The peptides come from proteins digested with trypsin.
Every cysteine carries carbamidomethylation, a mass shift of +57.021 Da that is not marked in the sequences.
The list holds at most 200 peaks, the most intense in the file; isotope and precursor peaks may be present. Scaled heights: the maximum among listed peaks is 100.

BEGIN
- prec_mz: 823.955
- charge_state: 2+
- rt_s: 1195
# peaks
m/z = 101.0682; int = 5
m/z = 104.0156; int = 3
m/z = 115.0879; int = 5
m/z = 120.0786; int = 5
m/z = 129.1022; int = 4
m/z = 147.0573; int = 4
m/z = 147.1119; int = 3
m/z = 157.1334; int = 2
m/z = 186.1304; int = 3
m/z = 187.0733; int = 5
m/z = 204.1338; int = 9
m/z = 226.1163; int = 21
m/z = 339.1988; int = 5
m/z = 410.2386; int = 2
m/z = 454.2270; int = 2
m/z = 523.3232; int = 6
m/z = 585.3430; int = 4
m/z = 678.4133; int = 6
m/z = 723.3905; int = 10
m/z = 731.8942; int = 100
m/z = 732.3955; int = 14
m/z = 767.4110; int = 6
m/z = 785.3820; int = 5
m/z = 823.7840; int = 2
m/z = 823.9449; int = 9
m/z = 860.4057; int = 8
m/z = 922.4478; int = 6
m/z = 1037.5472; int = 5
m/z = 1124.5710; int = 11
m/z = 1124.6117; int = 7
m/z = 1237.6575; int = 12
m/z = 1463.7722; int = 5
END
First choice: LAPQLSTEELTFLGK
Confidence: near certain
Competing matches: none in contention
Mods: none | Calculated mass: 1645.8927 Da | Share of listed intensity explained: 72% | Bonds covered: 8 of 14 | Order not fixed by the main ion series: P3-Q4, T7-E9, L10-L13
Peak annotations: [(147.1119, "y1"), (204.1338, "y2"), (678.4133, "y6"), (1037.5472, "y9"), (1124.5710, "y10"), (1237.6575, "y11"), (731.8942, "y13²⁺"), (767.4110, "y14²⁺"), (410.2386, "b4"), (523.3232, "b5"), (129.1022, "y1-H2O"), (157.1334, "a2"), (226.1163, "internal PQ"), (339.1988, "internal PQL"), (120.0786, "F immonium"), (732.3955, "y13²⁺ M+1")]